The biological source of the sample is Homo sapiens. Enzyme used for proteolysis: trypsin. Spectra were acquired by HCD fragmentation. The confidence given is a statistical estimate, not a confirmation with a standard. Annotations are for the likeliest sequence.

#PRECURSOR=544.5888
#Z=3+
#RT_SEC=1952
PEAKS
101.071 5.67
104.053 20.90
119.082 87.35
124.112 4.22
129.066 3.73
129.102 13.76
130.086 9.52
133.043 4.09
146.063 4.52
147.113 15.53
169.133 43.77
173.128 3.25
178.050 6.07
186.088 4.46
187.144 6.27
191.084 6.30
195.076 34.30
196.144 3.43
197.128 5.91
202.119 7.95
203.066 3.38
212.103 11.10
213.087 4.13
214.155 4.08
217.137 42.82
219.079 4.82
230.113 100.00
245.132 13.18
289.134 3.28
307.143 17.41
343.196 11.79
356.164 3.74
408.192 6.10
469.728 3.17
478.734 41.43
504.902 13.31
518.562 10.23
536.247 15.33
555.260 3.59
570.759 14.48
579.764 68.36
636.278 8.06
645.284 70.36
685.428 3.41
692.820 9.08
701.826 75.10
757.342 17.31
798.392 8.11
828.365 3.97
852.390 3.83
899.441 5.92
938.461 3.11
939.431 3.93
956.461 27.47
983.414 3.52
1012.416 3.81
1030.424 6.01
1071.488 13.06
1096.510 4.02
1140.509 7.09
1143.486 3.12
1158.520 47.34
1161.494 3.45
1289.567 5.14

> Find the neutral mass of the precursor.
From (m/z − 1.00728) × 3 we get 1630.745 Da.

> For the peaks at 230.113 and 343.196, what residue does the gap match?
The interval measures 113.083 and matches leucine or isoleucine (L/I), residue mass 113.084.

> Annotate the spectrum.
147.113 y(1) +K
307.143 y(2) +C(cam)
408.192 y(3) +T
555.260 y(4) +F
798.392 y(6) +SR
899.441 y(7) +T
956.461 y(8) +G
478.734 y(8)++
1071.488 y(9) +D
536.247 y(9)++
1158.520 y(10) +S
579.764 y(10)++
1289.567 y(11) +M
645.284 y(11)++
701.826 y(12)++ +L
230.113 b(2) +TQ
343.196 b(3) +L
129.102 y(1)-H2O
130.086 y(1)-NH3
289.134 y(2)-H2O
939.431 y(8)-NH3
469.728 y(8)-H2O++
1140.509 y(10)-H2O
570.759 y(10)-H2O++
636.278 y(11)-H2O++
692.820 y(12)-H2O++
757.342 y(13)-NH3++
212.103 b(2)-H2O
213.087 b(2)-NH3
202.119 a(2)
191.084 int(MS-CO)
203.066 int(SD)
217.137 int(LM-CO)
219.079 int(MS)
245.132 int(LM)
101.071 Imm-Q
104.053 Imm-M
133.043 Imm-C(cam)

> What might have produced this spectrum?
TQLMSDGTSRFTC(cam)K - 99%

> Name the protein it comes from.
Alcohol dehydrogenase 6 (ADH6, P28332), residues 121 to 134.

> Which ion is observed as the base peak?
m/z: 230.113 | Ion: b(2) | Description: the first 2 residues (TQ), charge 1+

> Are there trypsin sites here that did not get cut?
1, C-terminal to R10.